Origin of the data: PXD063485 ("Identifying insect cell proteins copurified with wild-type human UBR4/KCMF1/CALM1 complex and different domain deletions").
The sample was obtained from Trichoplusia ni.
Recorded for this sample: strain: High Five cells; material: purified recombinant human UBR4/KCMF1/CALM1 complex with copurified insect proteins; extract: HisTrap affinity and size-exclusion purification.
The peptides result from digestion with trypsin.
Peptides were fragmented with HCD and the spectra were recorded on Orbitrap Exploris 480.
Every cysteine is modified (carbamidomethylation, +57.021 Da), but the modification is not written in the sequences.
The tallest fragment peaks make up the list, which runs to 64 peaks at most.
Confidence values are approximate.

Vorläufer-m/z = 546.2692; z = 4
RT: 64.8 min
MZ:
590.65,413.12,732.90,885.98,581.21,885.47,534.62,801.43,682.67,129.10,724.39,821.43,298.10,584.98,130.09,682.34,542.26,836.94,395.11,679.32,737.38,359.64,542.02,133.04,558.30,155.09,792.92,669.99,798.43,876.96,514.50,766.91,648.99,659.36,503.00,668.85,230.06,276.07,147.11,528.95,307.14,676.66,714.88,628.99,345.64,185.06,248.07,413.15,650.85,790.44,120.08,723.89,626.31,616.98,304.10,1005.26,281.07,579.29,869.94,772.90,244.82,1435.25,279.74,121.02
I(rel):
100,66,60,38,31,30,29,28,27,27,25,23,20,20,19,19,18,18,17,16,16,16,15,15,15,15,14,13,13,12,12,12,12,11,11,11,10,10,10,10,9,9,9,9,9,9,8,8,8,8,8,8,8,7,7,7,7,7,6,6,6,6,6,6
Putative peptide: HCDPAHFGQRWRTLLCK
Probability: 0.99
PTMs: only the fixed ones
Chemical formula: C95H144N32O24S2
Theoretical neutral mass: 2181.0473 Da
Mass error: +0.2 ppm
Matched intensity: 71%
Bond coverage: 9 of 16
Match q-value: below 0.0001
Organism: Trichoplusia ni
Measured neutral mass: 2181.048 Da
Residues whose order the peaks leave open: G8-L15
Fragment annotation: 120.08 is immonium F | 129.10 is y1-H2O | 130.09 is y1-NH3 | 133.04 is immonium C(cam) | 147.11 is y1 | 248.07 is internal CD-CO | 276.07 is internal CD | 298.10 is b2 | 307.14 is y2 | 359.64 is b6 2+ | 395.11 is b3-H2O | 413.12 is b3 | 534.62 is y12 3+ | 542.02 is precursor-NH3 4+ | 542.26 is precursor-NH3 4+ 13C | 558.30 is y13 3+ | 581.21 is b5 | 590.65 is y14 3+ | 628.99 is y15 3+ | 650.85 is y10-NH3 2+ | 659.36 is y10 2+ | 679.32 is b16 3+ | 682.34 is y16 3+ | 682.67 is y16 3+ 13C | 723.89 is y11-H2O 2+ | 724.39 is y11-NH3 2+ | 732.90 is y11 2+ | 792.92 is y12-NH3 2+ | 801.43 is y12 2+ | 836.94 is y13 2+ | 876.96 is y14-NH3 2+ | 885.47 is y14 2+ | 885.98 is y14 2+ 13C